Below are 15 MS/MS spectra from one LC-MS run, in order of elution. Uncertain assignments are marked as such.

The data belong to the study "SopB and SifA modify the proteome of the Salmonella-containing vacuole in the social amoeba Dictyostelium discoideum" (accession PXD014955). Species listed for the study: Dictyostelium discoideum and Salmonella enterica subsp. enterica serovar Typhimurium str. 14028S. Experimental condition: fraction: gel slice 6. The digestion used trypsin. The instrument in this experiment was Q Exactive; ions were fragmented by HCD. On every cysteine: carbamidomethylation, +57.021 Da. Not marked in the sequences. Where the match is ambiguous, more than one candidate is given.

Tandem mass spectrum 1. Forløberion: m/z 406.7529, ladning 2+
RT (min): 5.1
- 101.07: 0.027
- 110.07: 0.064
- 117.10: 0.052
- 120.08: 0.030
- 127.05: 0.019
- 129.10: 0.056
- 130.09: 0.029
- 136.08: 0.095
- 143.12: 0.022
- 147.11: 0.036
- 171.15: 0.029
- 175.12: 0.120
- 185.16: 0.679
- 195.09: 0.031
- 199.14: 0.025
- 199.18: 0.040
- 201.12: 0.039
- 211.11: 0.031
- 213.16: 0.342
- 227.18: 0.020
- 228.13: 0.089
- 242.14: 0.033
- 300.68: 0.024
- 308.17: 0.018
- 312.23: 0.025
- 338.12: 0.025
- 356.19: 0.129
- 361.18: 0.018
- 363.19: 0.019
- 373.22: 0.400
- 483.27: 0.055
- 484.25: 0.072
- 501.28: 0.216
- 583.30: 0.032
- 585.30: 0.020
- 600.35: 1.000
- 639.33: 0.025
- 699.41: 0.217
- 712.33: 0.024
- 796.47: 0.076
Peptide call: IVVQPTR
Certainty: near certain
PTMs: none; Mass error: -0.4 ppm; Intensity explained: 81%; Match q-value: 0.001; Observed mass: 811.491 Da
Fragment ions:
600.35 → y5
185.16 → a2
373.22 → y3
213.16 → b2
699.41 → y6
501.28 → y4
356.19 → y3-NH3
175.12 → y1
228.13 → VQ internal
484.25 → y4-NH3
483.27 → y4-H2O
242.14 → y4-H2O++
171.15 → VV-CO internal
101.07 → immonium Q
312.23 → b3
199.14 → VV internal
300.68 → y5++

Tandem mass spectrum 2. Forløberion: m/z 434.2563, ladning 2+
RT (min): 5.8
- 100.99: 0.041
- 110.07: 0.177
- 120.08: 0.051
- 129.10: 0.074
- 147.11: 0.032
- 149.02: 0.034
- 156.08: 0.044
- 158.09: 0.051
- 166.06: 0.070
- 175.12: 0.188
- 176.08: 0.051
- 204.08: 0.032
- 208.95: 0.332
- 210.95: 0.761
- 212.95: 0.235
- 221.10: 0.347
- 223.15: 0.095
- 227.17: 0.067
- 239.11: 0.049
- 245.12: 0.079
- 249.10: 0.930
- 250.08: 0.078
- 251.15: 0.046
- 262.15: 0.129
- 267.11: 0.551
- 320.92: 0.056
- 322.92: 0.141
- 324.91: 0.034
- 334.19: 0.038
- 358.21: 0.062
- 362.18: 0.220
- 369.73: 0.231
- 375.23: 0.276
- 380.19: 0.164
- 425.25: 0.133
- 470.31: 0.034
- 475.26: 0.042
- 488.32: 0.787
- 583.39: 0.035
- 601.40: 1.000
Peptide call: EHIILSR
Certainty: near certain
PTMs: none; Mass error: +0.7 ppm; Intensity explained: 69%; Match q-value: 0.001; Observed mass: 866.498 Da
Fragment ions:
601.40 → y5
249.10 → b2-H2O
488.32 → y4
267.11 → b2
375.23 → y3
369.73 → y6++
362.18 → b3-H2O
175.12 → y1
110.07 → immonium H
380.19 → b3
425.25 → precursor-H2O++
262.15 → y2
223.15 → HI-CO internal
245.12 → y2-NH3
227.17 → II internal
358.21 → y3-NH3
158.09 → y1-NH3
239.11 → a2
251.15 → HI internal
475.26 → b4-H2O
583.39 → y5-H2O
470.31 → y4-H2O

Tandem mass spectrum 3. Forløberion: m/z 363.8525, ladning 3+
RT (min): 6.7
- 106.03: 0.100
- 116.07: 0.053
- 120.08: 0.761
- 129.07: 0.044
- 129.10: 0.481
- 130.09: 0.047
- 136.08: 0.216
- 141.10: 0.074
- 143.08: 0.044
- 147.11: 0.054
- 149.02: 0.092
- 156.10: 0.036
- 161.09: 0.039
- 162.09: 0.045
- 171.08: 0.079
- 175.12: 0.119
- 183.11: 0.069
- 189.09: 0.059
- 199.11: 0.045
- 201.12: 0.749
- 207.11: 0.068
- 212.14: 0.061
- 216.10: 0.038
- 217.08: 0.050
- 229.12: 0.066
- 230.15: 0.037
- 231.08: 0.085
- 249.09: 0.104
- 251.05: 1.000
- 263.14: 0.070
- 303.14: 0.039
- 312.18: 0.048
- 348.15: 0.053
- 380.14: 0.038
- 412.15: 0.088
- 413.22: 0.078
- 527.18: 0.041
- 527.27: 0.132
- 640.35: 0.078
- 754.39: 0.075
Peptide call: FSTNLNTHR
Certainty: near certain
PTMs: none; Mass error: -0.6 ppm; Intensity explained: 25%; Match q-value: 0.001; Observed mass: 1088.536 Da
Fragment ions:
120.08 → immonium F
527.27 → y4
175.12 → y1
413.22 → y3
640.35 → y5
754.39 → y6
207.11 → y3++
312.18 → y2

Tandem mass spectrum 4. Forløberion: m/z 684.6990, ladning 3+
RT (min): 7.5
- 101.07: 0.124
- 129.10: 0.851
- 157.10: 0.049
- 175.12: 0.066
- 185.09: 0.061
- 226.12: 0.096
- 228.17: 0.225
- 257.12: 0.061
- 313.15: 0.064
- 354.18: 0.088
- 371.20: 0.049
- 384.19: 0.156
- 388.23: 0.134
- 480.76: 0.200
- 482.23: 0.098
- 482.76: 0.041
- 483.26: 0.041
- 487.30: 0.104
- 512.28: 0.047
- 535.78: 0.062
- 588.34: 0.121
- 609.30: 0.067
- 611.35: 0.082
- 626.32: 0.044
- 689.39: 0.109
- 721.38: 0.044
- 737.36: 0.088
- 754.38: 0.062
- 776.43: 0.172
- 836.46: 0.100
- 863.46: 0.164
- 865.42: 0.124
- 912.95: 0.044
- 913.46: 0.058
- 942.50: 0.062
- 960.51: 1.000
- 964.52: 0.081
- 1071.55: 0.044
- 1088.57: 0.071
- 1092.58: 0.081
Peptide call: VKPSQAPQQQPSSTTVAAAR
Certainty: near certain
PTMs: none; Mass error: -0.4 ppm; Intensity explained: 75%; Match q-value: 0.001; Observed mass: 2051.075 Da
Fragment ions:
960.51 → y10
228.17 → b2
480.76 → y10++
776.43 → y8
863.46 → y9
384.19 → PSQA internal
388.23 → y4
101.07 → immonium Q
588.34 → y6
689.39 → y7
487.30 → y5
836.46 → b8
482.23 → PQQQ internal
226.12 → PQ internal
354.18 → PQQ internal
611.35 → b6
1092.58 → b10
964.52 → b9
1088.57 → y11
609.30 → PSQAPQ internal
175.12 → y1
313.15 → PSQ internal
942.50 → y10-H2O
535.78 → y11-H2O++
257.12 → QQ internal
185.09 → PS internal
157.10 → PS-CO internal
371.20 → y4-NH3
721.38 → y14++
1071.55 → y11-NH3
483.26 → b9++ isotope
482.76 → b9++

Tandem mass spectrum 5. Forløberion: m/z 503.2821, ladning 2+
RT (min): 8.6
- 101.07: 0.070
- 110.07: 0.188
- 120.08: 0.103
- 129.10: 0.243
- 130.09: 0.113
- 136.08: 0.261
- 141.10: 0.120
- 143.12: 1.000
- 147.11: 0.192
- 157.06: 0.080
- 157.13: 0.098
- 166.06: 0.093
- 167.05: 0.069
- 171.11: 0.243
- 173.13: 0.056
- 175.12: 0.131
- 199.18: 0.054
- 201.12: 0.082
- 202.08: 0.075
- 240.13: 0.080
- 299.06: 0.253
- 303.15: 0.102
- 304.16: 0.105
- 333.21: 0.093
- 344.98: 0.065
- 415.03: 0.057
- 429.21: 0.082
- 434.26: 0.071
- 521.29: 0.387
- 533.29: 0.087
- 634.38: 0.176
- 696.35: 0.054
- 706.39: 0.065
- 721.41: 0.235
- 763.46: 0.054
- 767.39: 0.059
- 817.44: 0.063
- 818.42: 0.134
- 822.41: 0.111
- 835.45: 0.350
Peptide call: GLNSISTSVK
Certainty: near certain
PTMs: none; Mass error: -0.6 ppm; Intensity explained: 59%; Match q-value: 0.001; Observed mass: 1004.550 Da
Fragment ions:
143.12 → a2
521.29 → y5
835.45 → y8
171.11 → b2
129.10 → y1-H2O
721.41 → y7
147.11 → y1
634.38 → y6
818.42 → y8-NH3
130.09 → y1-NH3
333.21 → y3
201.12 → SI internal
202.08 → NS internal
434.26 → y4
817.44 → y8-H2O
173.13 → SI-CO internal

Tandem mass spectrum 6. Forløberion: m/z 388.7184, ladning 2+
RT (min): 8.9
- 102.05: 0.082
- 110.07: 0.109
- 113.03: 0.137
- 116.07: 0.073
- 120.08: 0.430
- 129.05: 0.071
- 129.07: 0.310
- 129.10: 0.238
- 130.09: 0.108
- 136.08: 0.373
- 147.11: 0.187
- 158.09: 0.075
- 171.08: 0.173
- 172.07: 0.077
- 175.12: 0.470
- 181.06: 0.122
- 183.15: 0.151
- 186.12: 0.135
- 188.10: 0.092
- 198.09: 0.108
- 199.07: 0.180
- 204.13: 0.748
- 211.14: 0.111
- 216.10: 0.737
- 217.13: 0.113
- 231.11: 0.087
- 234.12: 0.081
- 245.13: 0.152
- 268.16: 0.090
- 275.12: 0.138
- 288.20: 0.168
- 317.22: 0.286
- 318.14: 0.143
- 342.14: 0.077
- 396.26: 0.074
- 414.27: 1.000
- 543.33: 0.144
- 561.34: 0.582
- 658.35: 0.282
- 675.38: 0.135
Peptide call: TNFPLGK
Certainty: near certain
PTMs: none; Mass error: -0.8 ppm; Intensity explained: 67%; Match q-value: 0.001; Observed mass: 775.422 Da
Fragment ions:
414.27 → y4
204.13 → y2
216.10 → b2
561.34 → y5
120.08 → immonium F
317.22 → y3
658.35 → y6-NH3
129.10 → y1-H2O
147.11 → y1
199.07 → b2-NH3
245.13 → FP internal
183.15 → PL-CO internal
186.12 → y2-H2O
675.38 → y6
217.13 → FP-CO internal
211.14 → PL internal
130.09 → y1-NH3
198.09 → b2-H2O
188.10 → a2
268.16 → PLG internal
396.26 → y4-H2O

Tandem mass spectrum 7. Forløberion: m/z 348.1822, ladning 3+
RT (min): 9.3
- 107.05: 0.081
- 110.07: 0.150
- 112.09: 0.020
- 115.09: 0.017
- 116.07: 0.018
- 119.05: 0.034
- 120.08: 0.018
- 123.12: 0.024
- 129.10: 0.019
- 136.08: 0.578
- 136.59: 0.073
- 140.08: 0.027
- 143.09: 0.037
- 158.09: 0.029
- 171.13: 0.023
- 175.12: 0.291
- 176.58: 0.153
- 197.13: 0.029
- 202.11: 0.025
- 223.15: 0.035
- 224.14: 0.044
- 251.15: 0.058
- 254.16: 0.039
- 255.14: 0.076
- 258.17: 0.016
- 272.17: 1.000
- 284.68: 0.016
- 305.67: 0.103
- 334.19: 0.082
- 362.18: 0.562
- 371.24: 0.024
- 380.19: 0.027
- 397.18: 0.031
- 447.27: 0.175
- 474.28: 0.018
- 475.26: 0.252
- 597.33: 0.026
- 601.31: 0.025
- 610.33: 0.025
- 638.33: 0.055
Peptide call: ELHIYDPR
Certainty: likely
Observed mass: 1041.525 Da
Fragment ions:
272.17 → y2
136.08 → immonium Y
362.18 → b3-H2O
175.12 → y1
475.26 → b4-H2O
110.07 → immonium H
255.14 → y2-NH3
136.59 → y2++
251.15 → LH internal
638.33 → b5-H2O
254.16 → y2-H2O
223.15 → LH-CO internal
158.09 → y1-NH3
380.19 → b3
112.09 → immonium R-NH3

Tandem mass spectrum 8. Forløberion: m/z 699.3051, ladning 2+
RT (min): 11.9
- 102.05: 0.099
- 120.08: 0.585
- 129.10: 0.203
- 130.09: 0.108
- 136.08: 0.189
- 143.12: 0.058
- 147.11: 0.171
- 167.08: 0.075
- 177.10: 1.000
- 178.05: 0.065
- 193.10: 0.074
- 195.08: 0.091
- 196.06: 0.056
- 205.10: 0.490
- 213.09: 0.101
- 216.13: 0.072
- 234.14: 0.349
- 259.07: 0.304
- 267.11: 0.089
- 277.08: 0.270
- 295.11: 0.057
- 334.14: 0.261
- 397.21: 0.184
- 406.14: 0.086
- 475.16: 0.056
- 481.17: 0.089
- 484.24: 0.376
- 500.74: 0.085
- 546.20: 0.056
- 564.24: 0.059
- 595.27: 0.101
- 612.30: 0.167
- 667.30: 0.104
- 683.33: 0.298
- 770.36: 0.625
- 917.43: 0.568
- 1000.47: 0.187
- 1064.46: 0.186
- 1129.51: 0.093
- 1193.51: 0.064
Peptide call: GFEM[+15.9949]FSAQSYSK
Certainty: near certain
PTMs: oxidation on M4; Mass error: -0.9 ppm; Intensity explained: 90%; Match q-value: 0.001; Observed mass: 1396.596 Da
Fragment ions:
177.10 → a2
770.36 → y7
120.08 → immonium F
917.43 → y8
205.10 → b2
484.24 → y4
234.14 → y2
259.07 → EM[+15.9949]-H2O internal
683.33 → y6
277.08 → EM[+15.9949] internal
334.14 → b3
129.10 → y1-H2O
136.08 → immonium Y
1000.47 → y9-CH4SO
1064.46 → y9
397.21 → y3
147.11 → y1
612.30 → y5
130.09 → y1-NH3
667.30 → precursor-CH4SO++
595.27 → y5-NH3
102.05 → immonium E
1129.51 → y10-CH4SO
481.17 → b4
267.11 → M[+15.9949]F-CO internal
216.13 → y2-H2O
1193.51 → y10
564.24 → b5-CH4SO
295.11 → M[+15.9949]F internal

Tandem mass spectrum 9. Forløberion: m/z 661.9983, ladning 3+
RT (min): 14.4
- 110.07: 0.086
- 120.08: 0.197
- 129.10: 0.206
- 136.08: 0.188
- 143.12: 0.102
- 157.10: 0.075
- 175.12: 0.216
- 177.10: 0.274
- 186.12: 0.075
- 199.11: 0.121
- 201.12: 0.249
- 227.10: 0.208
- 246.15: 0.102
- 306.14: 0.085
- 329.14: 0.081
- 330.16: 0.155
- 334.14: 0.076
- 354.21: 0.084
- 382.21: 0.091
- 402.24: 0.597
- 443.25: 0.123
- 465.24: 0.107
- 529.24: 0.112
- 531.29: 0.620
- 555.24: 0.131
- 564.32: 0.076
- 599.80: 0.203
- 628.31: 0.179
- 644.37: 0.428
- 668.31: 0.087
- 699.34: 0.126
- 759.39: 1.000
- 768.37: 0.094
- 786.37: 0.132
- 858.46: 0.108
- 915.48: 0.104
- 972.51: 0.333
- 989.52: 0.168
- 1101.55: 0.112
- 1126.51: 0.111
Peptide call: AGGPVM[+15.9949]VASPEGGVDIEGVAR
Certainty: near certain
PTMs: oxidation on M6; Mass error: -0.0 ppm; Intensity explained: 76%; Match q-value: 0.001; Observed mass: 1982.973 Da
Fragment ions:
759.39 → y7
531.29 → y5
402.24 → y4
644.37 → y6
972.51 → y10
175.12 → y1
227.10 → PE internal
129.10 → GV-CO internal
599.80 → y12++
628.31 → b7
786.37 → b9
555.24 → PEGGVD internal
699.34 → b8
199.11 → PE-CO internal
529.24 → b6
1101.55 → y11
1126.51 → b13
858.46 → y8
465.24 → b6-CH4SO
915.48 → y9
246.15 → y2
768.37 → b9-H2O
382.21 → b5
354.21 → a5
329.14 → GGVD internal
564.32 → b7-CH4SO
157.10 → GV internal

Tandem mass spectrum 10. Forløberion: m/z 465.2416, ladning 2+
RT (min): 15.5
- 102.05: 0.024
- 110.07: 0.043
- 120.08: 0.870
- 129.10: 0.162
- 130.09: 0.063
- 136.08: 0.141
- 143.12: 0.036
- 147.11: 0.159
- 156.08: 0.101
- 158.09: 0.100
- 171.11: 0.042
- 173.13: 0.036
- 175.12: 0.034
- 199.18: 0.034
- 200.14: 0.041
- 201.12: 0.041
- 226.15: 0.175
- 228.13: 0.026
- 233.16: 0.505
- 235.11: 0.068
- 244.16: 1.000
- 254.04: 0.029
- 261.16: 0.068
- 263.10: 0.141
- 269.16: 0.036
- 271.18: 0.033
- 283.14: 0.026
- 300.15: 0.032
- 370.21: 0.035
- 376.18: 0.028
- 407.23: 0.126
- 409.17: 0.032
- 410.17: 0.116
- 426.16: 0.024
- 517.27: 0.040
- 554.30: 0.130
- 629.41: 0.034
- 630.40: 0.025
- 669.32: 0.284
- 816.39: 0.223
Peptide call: LFDFYPK
Certainty: near certain
PTMs: none; Mass error: -0.9 ppm; Intensity explained: 83%; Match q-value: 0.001; Observed mass: 928.469 Da
Fragment ions:
244.16 → y2
120.08 → immonium F
233.16 → a2
669.32 → y5
816.39 → y6
226.15 → y2-H2O
129.10 → y1-H2O
147.11 → y1
136.08 → immonium Y
263.10 → FD internal
554.30 → y4
407.23 → y3
410.17 → FDF internal
261.16 → b2
235.11 → FD-CO internal
130.09 → y1-NH3
376.18 → b3
426.16 → DFY internal

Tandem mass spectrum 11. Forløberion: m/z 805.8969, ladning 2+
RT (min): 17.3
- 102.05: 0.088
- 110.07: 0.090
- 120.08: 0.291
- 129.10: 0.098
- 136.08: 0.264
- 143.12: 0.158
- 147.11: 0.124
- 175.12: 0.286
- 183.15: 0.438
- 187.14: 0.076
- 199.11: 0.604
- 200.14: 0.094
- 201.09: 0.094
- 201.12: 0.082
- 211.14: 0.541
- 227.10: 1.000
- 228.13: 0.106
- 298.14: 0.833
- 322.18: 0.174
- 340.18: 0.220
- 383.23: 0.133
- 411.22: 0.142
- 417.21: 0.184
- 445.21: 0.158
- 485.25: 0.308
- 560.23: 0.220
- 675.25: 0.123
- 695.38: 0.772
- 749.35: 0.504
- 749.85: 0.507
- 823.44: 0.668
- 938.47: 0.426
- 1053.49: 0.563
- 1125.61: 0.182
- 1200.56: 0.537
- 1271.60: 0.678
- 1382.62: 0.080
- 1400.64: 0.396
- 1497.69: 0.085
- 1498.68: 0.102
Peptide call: IPEAFDDQPIYFR
Certainty: near certain
PTMs: none; Mass error: +1.0 ppm; Intensity explained: 88%; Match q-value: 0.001; Observed mass: 1609.779 Da
Fragment ions:
227.10 → PE internal
298.14 → PEA internal
695.38 → y5
1271.60 → y10
823.44 → y6
199.11 → PE-CO internal
1053.49 → y8
211.14 → b2
1200.56 → y9
749.85 → y12++ isotope
749.35 → y12++
183.15 → a2
938.47 → y7
1400.64 → y11
485.25 → y3
120.08 → immonium F
175.12 → y1
136.08 → immonium Y
560.23 → PEAFD internal
340.18 → b3
322.18 → y2
411.22 → b4
383.23 → a4
675.25 → PEAFDD internal
1498.68 → y12 isotope
201.09 → EA internal
102.05 → immonium E
1497.69 → y12

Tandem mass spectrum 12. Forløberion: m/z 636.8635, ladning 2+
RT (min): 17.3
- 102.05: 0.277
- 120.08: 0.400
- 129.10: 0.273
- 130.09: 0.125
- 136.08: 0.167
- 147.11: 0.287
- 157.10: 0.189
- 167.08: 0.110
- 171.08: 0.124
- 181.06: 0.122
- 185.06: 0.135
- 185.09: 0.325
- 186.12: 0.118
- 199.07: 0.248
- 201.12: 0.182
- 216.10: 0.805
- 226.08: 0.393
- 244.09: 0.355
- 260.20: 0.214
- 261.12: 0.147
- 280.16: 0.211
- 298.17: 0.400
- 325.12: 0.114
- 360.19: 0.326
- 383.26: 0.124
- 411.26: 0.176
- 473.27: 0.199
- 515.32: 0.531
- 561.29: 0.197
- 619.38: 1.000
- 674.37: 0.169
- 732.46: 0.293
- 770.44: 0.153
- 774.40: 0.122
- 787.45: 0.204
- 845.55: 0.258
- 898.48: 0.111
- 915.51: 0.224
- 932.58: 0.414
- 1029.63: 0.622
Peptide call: NEPSLLPYVLK
Certainty: near certain
PTMs: none; Mass error: -0.1 ppm; Intensity explained: 76%; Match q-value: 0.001; Observed mass: 1271.712 Da
Fragment ions:
619.38 → y5
216.10 → a2
1029.63 → y9
515.32 → y9++
932.58 → y8
298.17 → PSL internal
226.08 → b2-H2O
244.09 → b2
360.19 → PYV internal
185.09 → PS internal
732.46 → y6
147.11 → y1
102.05 → immonium E
129.10 → y1-H2O
845.55 → y7
260.20 → y2
280.16 → PSL-H2O internal
473.27 → LPYV internal
157.10 → PS-CO internal
201.12 → SL internal
411.26 → PSLL internal
136.08 → immonium Y
261.12 → PY internal
130.09 → y1-NH3
167.08 → PS-H2O internal

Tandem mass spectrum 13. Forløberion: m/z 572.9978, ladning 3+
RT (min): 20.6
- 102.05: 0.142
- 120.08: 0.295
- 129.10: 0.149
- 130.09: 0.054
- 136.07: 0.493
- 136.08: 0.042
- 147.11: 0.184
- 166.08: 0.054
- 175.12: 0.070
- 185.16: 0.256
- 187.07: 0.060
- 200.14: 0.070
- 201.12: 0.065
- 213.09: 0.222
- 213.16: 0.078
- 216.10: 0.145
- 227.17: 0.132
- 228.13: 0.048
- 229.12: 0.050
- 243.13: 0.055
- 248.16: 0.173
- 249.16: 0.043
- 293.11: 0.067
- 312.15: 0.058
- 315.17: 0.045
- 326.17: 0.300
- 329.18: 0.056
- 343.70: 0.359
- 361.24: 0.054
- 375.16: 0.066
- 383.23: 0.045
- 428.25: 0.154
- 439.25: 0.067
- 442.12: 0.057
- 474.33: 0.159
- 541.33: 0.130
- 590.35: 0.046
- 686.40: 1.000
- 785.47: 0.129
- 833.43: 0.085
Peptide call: LVSQIYEVVPDILTK
Certainty: near certain
PTMs: none; Mass error: +0.4 ppm; Intensity explained: 83%; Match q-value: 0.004; Observed mass: 1715.972 Da
Fragment ions:
686.40 → y6
136.07 → immonium Y
343.70 → y6++
326.17 → PDI internal
185.16 → a2
213.09 → PD internal
147.11 → y1
248.16 → y2
474.33 → y4
428.25 → b4
129.10 → y1-H2O
216.10 → SQ internal
102.05 → immonium E
227.17 → IL internal
541.33 → b5
785.47 → y7
833.43 → b7
213.16 → b2
293.11 → YE internal
439.25 → PDIL internal
201.12 → EV-CO internal
312.15 → VPD internal
329.18 → SQI internal
361.24 → y3
130.09 → y1-NH3
229.12 → EV internal
315.17 → VSQ internal

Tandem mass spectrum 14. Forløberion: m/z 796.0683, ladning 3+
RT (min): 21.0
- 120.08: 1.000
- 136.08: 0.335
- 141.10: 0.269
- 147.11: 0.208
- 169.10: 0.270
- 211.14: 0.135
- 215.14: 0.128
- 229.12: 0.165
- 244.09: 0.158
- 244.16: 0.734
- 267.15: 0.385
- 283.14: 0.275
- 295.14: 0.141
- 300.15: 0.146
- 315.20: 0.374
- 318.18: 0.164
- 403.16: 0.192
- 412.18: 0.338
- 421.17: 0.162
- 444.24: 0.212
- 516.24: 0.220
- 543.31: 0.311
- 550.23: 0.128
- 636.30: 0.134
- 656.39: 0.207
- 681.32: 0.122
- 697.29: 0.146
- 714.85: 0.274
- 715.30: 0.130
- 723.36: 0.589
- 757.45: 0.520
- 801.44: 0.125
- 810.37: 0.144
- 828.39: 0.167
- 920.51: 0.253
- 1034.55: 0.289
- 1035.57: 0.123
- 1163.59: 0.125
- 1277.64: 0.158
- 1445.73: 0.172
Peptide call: FFSEGFIIPANENYTIVEAPK
Certainty: near certain
PTMs: none; Mass error: -2.6 ppm; Intensity explained: 91%; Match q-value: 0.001; Observed mass: 2385.183 Da
Fragment ions:
120.08 → immonium F
244.16 → y2
723.36 → y13++
757.45 → y7
267.15 → a2
315.20 → y3
412.18 → PANE internal
136.08 → immonium Y
543.31 → y5
1034.55 → y9
283.14 → PAN internal
714.85 → y13-NH3++
169.10 → PA internal
141.10 → PA-CO internal
920.51 → y8
444.24 → y4
147.11 → y1
656.39 → y6
1445.73 → y13
828.39 → b7
229.12 → VE internal
318.18 → GFI internal
421.17 → FSEG internal
244.09 → NE internal
1277.64 → y11
300.15 → VEA internal
697.29 → b6-H2O
810.37 → b7-H2O
295.14 → b2
211.14 → IP internal
715.30 → b6
550.23 → b5-H2O
215.14 → TI internal
1163.59 → y10

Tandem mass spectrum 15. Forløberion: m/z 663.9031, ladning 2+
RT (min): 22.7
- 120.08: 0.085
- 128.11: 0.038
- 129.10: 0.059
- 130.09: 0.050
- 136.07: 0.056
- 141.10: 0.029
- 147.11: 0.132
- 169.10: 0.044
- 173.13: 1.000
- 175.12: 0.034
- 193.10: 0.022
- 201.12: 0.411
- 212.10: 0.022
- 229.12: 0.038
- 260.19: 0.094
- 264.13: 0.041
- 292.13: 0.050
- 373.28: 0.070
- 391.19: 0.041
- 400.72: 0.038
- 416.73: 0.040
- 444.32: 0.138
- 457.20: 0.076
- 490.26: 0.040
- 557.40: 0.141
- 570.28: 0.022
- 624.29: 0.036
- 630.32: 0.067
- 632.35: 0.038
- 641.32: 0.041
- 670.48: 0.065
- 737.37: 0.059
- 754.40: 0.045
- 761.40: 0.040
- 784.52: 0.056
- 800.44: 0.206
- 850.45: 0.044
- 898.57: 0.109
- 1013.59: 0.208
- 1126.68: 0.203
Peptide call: SILDNNILALLK
Certainty: near certain
PTMs: none; Mass error: -0.2 ppm; Intensity explained: 71%; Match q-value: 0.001; Observed mass: 1325.792 Da
Fragment ions:
173.13 → a2
201.12 → b2
1013.59 → y9
1126.68 → y10
557.40 → y5
444.32 → y4
147.11 → y1
898.57 → y8
260.19 → y2
457.20 → LDNN internal
373.28 → y3
670.48 → y6
129.10 → y1-H2O
784.52 → y7
130.09 → y1-NH3
229.12 → LD internal